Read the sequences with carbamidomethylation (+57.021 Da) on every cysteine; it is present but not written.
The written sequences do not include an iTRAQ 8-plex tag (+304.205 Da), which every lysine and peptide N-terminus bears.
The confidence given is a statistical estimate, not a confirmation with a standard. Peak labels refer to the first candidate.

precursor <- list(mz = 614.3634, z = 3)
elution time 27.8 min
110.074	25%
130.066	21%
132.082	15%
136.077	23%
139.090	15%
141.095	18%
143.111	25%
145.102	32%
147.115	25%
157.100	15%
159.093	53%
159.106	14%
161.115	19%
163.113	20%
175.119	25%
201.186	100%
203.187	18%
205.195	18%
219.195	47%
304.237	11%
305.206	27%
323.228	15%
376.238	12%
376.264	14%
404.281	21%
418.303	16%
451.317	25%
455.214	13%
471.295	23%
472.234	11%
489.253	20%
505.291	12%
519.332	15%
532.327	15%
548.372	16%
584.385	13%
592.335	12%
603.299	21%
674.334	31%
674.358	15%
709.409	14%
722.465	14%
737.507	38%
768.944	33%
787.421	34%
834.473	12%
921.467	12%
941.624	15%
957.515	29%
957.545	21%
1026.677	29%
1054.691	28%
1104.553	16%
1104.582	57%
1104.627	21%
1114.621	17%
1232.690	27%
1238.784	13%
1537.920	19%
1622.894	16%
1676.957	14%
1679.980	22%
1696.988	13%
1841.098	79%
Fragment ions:
ion	m/z
y1+	175.119
y3+	489.253
y4+	603.299
y5+	674.334
y6+	787.421
y8+	957.515
y9+	1104.582
b1+	737.507
b3++	471.295
b4+	1054.691
b5++	584.385
b6+	1238.784
y3-NH3+	472.234
b4-NH3++	519.332
precursor+	1841.098
W immonium	159.093
Top candidate: KFGLLANWQR
Estimated confidence: secure
Modified residues: only the fixed ones; Calculated monoisotopic mass: 1840.0933 Da; Matched intensity: 33%; Bonds covered: 8 of 9; Taxon: Arachis hypogaea; Order taken from the database: W8-Q9

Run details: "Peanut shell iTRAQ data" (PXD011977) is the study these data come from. The sample was prepared from Arachis hypogaea. Experimental condition: run type: fraction series; material: shell; extract: high-pH reversed-phase peptide fraction; itraq channels: mixed treatment conditions. Peptides were produced with trypsin as the protease. Instrument of acquisition: TripleTOF 5600.